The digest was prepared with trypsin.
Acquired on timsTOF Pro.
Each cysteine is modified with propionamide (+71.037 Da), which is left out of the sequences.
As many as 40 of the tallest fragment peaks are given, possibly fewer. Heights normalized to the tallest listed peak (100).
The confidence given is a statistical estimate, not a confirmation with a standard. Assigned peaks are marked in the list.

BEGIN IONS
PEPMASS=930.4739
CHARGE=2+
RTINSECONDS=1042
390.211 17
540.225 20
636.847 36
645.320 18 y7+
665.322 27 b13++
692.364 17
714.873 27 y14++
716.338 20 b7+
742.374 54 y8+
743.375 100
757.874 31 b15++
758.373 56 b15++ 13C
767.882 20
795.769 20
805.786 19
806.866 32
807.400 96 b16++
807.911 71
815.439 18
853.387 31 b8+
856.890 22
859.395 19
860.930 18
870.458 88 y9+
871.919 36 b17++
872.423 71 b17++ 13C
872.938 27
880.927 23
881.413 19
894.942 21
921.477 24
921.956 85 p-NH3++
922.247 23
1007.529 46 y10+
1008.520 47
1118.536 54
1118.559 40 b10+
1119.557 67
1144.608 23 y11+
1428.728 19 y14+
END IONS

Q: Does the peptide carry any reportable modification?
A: No, there is none to report.

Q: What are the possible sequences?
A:
1) CGSLGNIHHKPGGGQVEV (99%)

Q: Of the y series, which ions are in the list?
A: y7, y8, y9, y10, y11 and y14.